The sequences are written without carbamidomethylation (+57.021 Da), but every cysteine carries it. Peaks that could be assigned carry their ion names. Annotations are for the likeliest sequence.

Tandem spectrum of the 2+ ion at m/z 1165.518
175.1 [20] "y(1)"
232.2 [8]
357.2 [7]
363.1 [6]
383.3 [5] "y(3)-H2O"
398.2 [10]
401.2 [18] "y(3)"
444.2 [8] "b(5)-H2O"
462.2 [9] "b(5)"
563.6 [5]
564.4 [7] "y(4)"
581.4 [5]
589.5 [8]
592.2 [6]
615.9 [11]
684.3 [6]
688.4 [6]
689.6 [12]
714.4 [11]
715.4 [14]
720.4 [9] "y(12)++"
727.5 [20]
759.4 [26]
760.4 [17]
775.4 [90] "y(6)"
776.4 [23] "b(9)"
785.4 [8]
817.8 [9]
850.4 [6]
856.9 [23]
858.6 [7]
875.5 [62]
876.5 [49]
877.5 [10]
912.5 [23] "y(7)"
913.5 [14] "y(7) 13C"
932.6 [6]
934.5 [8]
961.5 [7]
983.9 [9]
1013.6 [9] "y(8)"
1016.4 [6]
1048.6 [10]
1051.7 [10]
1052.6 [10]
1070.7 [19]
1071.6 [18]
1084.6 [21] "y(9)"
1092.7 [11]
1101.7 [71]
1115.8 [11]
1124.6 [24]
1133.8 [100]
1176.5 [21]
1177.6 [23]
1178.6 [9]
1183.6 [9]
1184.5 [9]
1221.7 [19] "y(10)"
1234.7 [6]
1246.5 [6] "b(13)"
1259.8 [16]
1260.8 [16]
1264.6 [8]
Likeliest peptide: VAGSM[Oxidation]VASGDM[Oxidation]AHATHPNYPER
Est. probability: 0.99
Chemical formula: C96H148N30O34S2
Monoisotopic mass: 2329.0216 Da
Explained intensity: 26%
Cleavages seen: 11 of 21
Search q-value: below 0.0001
Protein match: Probable M18 family aminopeptidase 2 (apeB, I7FLC6)
Position in protein: 293-314
Measured neutral mass: 2329.021 Da
Stretches of unproven order: V1-M5, V6-G9, M11-A12, P17-N18, P20-E21

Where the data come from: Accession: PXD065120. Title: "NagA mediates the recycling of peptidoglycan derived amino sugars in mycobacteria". Species sampled: Mycolicibacterium smegmatis. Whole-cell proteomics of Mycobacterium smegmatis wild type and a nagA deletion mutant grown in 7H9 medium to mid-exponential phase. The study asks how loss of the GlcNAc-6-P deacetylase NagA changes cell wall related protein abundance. Conditions of this sample: material: whole cells; medium: Middlebrook 7H9; time: mid-exponential phase (OD600 0.8); genotype: wild type. For digestion, trypsin was used. The data come from Orbitrap Fusion. Low-resolution MS/MS; allow 0.5 m/z on fragment masses.